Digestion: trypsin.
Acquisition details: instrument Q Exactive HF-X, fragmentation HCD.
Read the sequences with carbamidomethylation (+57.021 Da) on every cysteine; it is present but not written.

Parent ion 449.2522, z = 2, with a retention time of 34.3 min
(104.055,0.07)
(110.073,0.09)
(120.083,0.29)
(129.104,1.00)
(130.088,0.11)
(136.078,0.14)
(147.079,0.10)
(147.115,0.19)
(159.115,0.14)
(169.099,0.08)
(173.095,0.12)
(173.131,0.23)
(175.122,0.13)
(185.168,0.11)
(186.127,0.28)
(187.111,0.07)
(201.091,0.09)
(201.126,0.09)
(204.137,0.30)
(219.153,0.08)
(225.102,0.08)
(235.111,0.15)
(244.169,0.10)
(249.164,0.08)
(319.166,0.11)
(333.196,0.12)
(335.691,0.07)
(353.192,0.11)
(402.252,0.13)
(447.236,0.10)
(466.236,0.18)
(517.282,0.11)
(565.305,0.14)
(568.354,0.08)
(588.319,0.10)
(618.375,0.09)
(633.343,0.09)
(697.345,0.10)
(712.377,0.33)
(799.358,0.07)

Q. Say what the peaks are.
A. {"imm F": 120.083, "y1-H2O+": 129.104, "y1-NH3+": 130.088, "y1+": 147.115, "b2-NH3+": 169.099, "b2+": 186.127, "y2-NH3+": 187.111, "y2+": 204.137, "y3+": 319.166, "b3+": 333.196, "y4+": 466.236, "y5+": 565.305, "y6+": 712.377}

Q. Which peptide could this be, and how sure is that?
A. GKFVFDGK [99%]

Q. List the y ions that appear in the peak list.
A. y1, y2, y3, y4, y5 and y6.

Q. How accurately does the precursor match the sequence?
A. m/z (calc) = 449.2451; error = +15.9 ppm.

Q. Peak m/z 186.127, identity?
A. Identity of m/z 186.127: b2+ - the first 2 residues (GK), charge 1+.

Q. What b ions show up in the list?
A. b2 and b3.